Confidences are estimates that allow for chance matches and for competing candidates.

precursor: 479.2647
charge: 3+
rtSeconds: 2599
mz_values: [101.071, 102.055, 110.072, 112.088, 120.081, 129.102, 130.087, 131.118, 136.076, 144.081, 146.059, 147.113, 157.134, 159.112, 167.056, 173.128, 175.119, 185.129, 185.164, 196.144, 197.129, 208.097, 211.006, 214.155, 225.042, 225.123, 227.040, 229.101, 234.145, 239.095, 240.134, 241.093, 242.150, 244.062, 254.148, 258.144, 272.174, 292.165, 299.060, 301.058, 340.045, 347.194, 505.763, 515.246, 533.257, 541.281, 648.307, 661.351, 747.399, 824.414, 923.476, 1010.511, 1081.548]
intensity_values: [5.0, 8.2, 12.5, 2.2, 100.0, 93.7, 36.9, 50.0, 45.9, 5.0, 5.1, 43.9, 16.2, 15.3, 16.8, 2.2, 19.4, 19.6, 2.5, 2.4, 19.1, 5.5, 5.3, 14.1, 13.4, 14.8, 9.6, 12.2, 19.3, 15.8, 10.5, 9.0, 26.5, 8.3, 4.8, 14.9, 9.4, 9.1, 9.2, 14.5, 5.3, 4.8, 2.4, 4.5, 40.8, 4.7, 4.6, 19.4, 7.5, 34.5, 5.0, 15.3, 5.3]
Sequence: LQLASVYKGEAEK
Confidence: 0.99
Other possibilities: none
Modifications: none
Molecular formula: C64H106N16O21
Calculated mass: 1434.7718 Da
Matched intensity: 49%
Bond coverage: 9 of 12
Protein match: Hypersensitive-induced response protein 4 (HIR4, Q9FHM7)
Taxon: Arabidopsis thaliana
Peak identities: {"y1-H2O": 129.102, "immonium Y": 136.076, "y1": 147.113, "y5": 533.257, "y1-NH3": 130.087, "y7": 824.414, "b2": 242.150, "y6": 661.351, "y9": 1010.511, "y2-H2O": 258.144, "b2-NH3": 225.123, "a2": 214.155, "immonium E": 102.055, "y10": 1081.548, "immonium Q": 101.071, "y8": 923.476, "y3": 347.194, "y10²⁺": 541.281, "y5-H2O": 515.246, "y9²⁺": 505.763}

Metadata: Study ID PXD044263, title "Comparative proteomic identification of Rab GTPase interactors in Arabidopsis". Material from Arabidopsis thaliana was analysed. Conditions of this sample: strain: Col-0; material: roots; treatment: naphthyl acetic acid; dose: 5 µM; time: 3 days after treatment (17 days growth); medium: 0.3x Murashige and Skoog, 1% sucrose, liquid; extract: anti-GFP co-immunoprecipitation of crosslinked microsomes. Protease for the digest: trypsin. Analysis was carried out on Q Exactive.